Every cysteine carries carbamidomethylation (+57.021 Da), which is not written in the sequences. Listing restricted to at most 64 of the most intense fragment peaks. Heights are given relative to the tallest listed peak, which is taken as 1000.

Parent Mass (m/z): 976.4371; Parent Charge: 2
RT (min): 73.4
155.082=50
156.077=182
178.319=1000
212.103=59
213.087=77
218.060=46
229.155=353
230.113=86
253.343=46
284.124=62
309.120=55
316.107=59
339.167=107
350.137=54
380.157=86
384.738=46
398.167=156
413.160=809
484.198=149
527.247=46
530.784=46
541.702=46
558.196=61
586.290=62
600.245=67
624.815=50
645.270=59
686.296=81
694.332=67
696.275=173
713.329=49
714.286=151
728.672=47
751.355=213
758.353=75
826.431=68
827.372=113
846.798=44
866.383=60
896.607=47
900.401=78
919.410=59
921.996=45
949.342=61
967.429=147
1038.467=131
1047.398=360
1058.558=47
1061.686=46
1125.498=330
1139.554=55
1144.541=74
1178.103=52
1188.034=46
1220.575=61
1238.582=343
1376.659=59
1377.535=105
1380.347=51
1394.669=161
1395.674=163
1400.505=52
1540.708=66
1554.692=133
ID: GGPDACGVISATDGPLAPCH - very high, 99%
Calculated mass: 1950.8564 Da; Share of listed intensity explained: 56%; Bonds covered: 15 of 19; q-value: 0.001; Protein's organism: Homo sapiens; Measured neutral mass: 1950.860 Da; Termini: one end was not made by the enzyme
Assignments:
155.082=50 int GP
156.077=182 y(1)
178.319=1000 unknown
212.103=59 b(3)
213.087=77 int PD
218.060=46 int CG
229.155=353 unknown
230.113=86 unknown
253.343=46 unknown
284.124=62 int PDA
309.120=55 b(4)-H2O
316.107=59 y(2)
339.167=107 unknown
350.137=54 unknown
380.157=86 b(5)-H2O
384.738=46 unknown
398.167=156 b(5)
413.160=809 y(3)
484.198=149 y(4)
527.247=46 unknown
530.784=46 unknown
541.702=46 unknown
558.196=61 b(6)
586.290=62 unknown
600.245=67 int PDACGV
624.815=50 unknown
645.270=59 unknown
686.296=81 a(8)
694.332=67 y(6)
696.275=173 b(8)-H2O
713.329=49 unknown
714.286=151 b(8)
728.672=47 unknown
751.355=213 y(7)
758.353=75 unknown
826.431=68 unknown
827.372=113 b(9)
846.798=44 unknown
866.383=60 y(8)
896.607=47 unknown
900.401=78 unknown
919.410=59 y(18) 2+
921.996=45 unknown
949.342=61 unknown
967.429=147 y(9)
1038.467=131 y(10)
1047.398=360 unknown
1058.558=47 unknown
1061.686=46 unknown
1125.498=330 y(11)
1139.554=55 unknown
1144.541=74 unknown
1178.103=52 unknown
1188.034=46 unknown
1220.575=61 y(12)-H2O
1238.582=343 y(12)
1376.659=59 y(14)-H2O
1377.535=105 unknown
1380.347=51 unknown
1394.669=161 y(14)
1395.674=163 y(14) iso1
1400.505=52 unknown
1540.708=66 unknown
1554.692=133 y(15)

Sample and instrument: organism=Homo sapiens. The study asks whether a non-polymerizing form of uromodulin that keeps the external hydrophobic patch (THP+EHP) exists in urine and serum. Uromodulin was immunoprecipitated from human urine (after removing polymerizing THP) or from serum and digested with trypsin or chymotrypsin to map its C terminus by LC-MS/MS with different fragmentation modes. Experimental condition: method: Orbitrap Fusion Lumos, chymotrypsin digest, EThcD. Digestion was done with chymotrypsin. Note that fragmentation was by HCD.